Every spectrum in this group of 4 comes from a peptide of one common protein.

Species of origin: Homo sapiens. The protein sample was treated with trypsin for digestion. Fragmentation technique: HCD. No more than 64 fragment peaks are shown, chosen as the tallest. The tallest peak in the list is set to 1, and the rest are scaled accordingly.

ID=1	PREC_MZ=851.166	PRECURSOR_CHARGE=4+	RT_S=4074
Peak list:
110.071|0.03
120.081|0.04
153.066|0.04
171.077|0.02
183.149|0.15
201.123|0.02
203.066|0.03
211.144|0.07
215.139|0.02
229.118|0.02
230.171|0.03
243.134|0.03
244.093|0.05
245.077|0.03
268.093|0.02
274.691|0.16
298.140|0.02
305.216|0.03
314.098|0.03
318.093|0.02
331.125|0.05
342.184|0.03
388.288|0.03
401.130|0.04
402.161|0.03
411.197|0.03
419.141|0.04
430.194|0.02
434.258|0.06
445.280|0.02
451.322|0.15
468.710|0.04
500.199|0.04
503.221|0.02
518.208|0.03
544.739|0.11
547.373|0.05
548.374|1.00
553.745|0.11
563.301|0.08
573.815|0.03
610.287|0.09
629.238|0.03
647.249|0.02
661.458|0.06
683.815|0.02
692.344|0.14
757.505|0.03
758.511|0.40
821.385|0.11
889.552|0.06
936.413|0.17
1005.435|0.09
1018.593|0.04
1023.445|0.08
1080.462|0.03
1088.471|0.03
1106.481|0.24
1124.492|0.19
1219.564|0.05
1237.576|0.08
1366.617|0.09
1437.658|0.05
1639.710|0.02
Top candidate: (tmtpro)-EEEEDSTIEASDQVSDDTVEMPLPK(tmtpro)
Posterior probability: 99%
Identified fragments:
| m/z | ion |
|---|---|
| 548.374 | y2 |
| 758.511 | y4 |
| 1106.481 | b7-H2O |
| 1124.492 | b7 |
| 936.413 | b5 |
| 274.691 | y2++ |
| 451.322 | y1 |
| 183.149 | int(PL-CO) |
| 692.344 | b3 |
| 821.385 | b4 |
| 1366.617 | b9 |
| 1005.435 | b6-H2O |
| 1237.576 | b8 |
| 1023.445 | b6 |
| 563.301 | b2 |
| 211.144 | int(PL) |
| 434.258 | b1 |
| 661.458 | y3 |
| 889.552 | y5 |
| 1219.564 | b8-H2O |
| 331.125 | int(SDQ) |
| 244.093 | int(DQ) |
| 1437.658 | b10 |
| 1018.593 | y6 |
| 419.141 | int(SDDT) |
| 243.134 | int(IE) |
| 203.066 | int(DS) |
| 402.161 | int(ASDQ) |
| 245.077 | int(ED) |
| 305.216 | tag ion |
| 342.184 | int(MPL) |
| 430.194 | int(SDQV) |
| 215.139 | int(TI) |
| 1639.710 | b12 |
| 201.123 | int(TV) |
| 318.093 | int(SDD) |
| 229.118 | int(VE) |
| 445.280 | y5++ |

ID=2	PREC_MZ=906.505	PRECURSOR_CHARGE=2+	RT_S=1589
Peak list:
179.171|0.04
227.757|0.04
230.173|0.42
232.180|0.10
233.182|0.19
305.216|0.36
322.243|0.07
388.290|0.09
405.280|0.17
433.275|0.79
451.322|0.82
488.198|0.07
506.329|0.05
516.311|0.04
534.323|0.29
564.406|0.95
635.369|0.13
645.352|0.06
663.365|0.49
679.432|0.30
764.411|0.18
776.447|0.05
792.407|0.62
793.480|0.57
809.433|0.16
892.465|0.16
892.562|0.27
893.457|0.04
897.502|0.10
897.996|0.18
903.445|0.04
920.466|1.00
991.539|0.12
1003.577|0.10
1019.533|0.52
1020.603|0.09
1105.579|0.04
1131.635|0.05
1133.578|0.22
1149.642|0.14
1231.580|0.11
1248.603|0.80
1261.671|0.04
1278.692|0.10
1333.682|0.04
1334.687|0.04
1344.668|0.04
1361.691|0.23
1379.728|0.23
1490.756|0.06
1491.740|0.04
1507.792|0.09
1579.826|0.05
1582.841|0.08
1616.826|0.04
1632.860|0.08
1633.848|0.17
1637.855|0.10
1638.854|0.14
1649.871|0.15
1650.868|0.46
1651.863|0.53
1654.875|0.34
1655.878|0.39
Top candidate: (tmtpro)-QTEEQVNDLK(tmtpro)
Posterior probability: 99%
Identified fragments:
| m/z | ion |
|---|---|
| 920.466 | b5 |
| 564.406 | y2 |
| 451.322 | y1 |
| 1248.603 | b8 |
| 433.275 | b1 |
| 792.407 | b4 |
| 793.480 | y4 |
| 1019.533 | b6 |
| 663.365 | b3 |
| 305.216 | tag ion |
| 679.432 | y3 |
| 534.323 | b2 |
| 1379.728 | y9 |
| 1361.691 | b9 |
| 1133.578 | b7 |
| 897.996 | parent-NH3++ |
| 764.411 | a4 |
| 405.280 | a1 |
| 1149.642 | y7 |
| 635.369 | a3 |
| 991.539 | a6 |
| 1231.580 | b8-NH3 |
| 1003.577 | y6-NH3 |
| 897.502 | parent-H2O++ |
| 1278.692 | y8 |
| 1020.603 | y6 |
| 488.198 | int(TEEQ) |
| 645.352 | b3-H2O |
| 776.447 | y4-NH3 |
| 506.329 | a2 |
| 1131.635 | y7-H2O |
| 903.445 | b5-NH3 |
| 1261.671 | y8-NH3 |
| 1344.668 | b9-NH3 |
| 1105.579 | a7 |
| 516.311 | b2-H2O |

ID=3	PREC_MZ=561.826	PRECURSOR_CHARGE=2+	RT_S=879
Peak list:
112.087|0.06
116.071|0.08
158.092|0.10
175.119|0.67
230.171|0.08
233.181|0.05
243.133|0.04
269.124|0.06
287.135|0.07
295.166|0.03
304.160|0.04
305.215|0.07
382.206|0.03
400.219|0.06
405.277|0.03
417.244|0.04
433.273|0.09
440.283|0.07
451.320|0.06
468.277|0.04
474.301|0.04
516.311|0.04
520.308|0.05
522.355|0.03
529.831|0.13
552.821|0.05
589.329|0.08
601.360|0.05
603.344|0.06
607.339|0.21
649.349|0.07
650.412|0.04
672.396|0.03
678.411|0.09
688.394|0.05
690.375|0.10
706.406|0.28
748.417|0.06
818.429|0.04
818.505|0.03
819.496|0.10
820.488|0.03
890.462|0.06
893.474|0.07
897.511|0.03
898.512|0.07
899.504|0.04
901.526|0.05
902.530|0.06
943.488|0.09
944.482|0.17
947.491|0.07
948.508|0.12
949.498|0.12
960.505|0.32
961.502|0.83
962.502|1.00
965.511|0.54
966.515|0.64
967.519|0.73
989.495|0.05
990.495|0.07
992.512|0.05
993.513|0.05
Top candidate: (tmtpro)-QSSVLER
Posterior probability: 99%
Identified fragments:
| m/z | ion |
|---|---|
| 175.119 | y1 |
| 706.406 | b4 |
| 607.339 | b3 |
| 690.375 | y6 |
| 158.092 | y1-NH3 |
| 819.496 | b5 |
| 678.411 | a4 |
| 433.273 | b1 |
| 589.329 | b3-H2O |
| 305.215 | tag ion |
| 287.135 | y2-NH3 |
| 400.219 | y3-NH3 |
| 603.344 | y5 |
| 112.087 | R-NH3 immonium |
| 552.821 | parent-H2O++ |
| 520.308 | b2 |
| 688.394 | b4-H2O |
| 417.244 | y3 |
| 516.311 | y4 |
| 304.160 | y2 |
| 405.277 | a1 |

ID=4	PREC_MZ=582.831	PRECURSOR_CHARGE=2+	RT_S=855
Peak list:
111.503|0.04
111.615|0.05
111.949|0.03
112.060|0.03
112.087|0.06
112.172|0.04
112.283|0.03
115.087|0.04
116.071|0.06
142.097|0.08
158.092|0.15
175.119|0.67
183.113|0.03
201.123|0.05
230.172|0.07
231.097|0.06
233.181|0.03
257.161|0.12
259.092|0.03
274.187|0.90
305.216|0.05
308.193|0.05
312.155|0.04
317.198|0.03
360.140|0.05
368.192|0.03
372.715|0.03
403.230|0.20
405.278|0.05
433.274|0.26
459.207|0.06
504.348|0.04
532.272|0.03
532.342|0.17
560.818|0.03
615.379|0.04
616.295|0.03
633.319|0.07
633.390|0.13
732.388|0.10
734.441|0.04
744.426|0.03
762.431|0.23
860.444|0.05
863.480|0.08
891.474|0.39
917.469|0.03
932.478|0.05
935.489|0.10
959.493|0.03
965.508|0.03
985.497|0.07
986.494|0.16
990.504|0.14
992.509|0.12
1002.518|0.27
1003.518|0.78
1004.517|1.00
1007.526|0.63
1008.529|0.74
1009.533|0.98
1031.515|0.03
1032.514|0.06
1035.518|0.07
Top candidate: (tmtpro)-QVTEEVR
Posterior probability: 99%
Identified fragments:
| m/z | ion |
|---|---|
| 274.187 | y2 |
| 175.119 | y1 |
| 891.474 | b5 |
| 433.274 | b1 |
| 762.431 | b4 |
| 403.230 | y3 |
| 532.342 | b2 |
| 158.092 | y1-NH3 |
| 633.390 | b3 |
| 257.161 | y2-NH3 |
| 732.388 | y6 |
| 863.480 | a5 |
| 633.319 | y5 |
| 459.207 | int(VTEE) |
| 112.087 | R-NH3 immonium |
| 305.216 | tag ion |
| 360.140 | int(TEE) |
| 405.278 | a1 |
| 734.441 | a4 |
| 615.379 | b3-H2O |
| 504.348 | a2 |
| 744.426 | b4-H2O |
| 532.272 | y4 |
| 616.295 | y5-NH3 |

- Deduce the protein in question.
  Nucleoprotein TPR (TPR, P12270).